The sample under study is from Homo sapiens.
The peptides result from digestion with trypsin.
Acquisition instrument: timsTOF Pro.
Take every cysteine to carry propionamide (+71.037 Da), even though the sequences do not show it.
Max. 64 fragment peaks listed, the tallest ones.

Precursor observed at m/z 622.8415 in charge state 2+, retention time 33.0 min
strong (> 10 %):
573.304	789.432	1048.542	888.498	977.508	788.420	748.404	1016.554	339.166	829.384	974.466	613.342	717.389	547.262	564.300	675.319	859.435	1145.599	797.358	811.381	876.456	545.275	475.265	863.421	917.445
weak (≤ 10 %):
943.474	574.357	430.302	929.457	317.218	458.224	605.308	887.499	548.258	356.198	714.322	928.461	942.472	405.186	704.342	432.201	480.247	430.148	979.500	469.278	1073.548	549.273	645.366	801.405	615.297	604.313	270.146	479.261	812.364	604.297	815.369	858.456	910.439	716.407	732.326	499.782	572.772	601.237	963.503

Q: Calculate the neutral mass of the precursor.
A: Using (m/z − 1.00728) × 2, the mass is 1243.668 Da.

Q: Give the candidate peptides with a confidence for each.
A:
- VPATQCGSLIGK [0.99]

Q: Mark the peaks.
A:
270.146  int(PAT)
317.218  y3
430.302  y4
479.261  b5-H2O
480.247  b5-NH3
564.300  y11-H2O^2
573.304  y11^2
574.357  y6
748.404  y7
797.358  b8-H2O
815.369  b8
858.456  y8-H2O
859.435  y8-NH3
876.456  y8
910.439  b9-H2O
928.461  b9
929.457  b9 13C
977.508  y9
1048.542  y10
1145.599  y11